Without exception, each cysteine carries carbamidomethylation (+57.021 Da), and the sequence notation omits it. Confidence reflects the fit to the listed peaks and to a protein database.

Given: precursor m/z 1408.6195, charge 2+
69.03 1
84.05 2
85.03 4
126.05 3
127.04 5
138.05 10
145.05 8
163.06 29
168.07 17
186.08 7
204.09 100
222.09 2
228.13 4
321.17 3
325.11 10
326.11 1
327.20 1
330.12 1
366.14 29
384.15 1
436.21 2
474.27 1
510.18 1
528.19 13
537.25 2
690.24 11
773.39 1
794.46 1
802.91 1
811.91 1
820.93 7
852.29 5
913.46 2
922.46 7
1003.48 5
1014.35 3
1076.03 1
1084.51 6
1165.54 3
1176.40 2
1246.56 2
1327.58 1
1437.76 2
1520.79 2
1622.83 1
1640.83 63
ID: VQVFVTN[Glycan:HexNAc2Hex6]LTDSSK (prob. 90%)
Modified residues: an N-glycan of composition HexNAc2Hex6 on N7 | Calculated monoisotopic mass: 2815.2268 Da | Precursor error: -0.8 ppm | Explained intensity: 73% | Neutral mass: 2815.224 Da
Matched peaks: ox HexNAc (204.09), Y1 (1640.83), ox HexHexNAc (366.14), ox HexNAc-2H2O (168.07), ox Hex2HexNAc (528.19), ox HexNAc fragment (138.05), ox HexNAc-H2O (186.08), Y1 2+ (820.93), Y2 2+ (922.46), Y4 2+ (1084.51), Y3 2+ (1003.48), b2 (228.13), Y5 2+ (1165.54), y3 (321.17), y5 (537.25), y4 (436.21), Y0 (1437.76), b3 (327.20), b4 (474.27)

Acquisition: The protease used was trypsin. Peptide fragmentation: CID.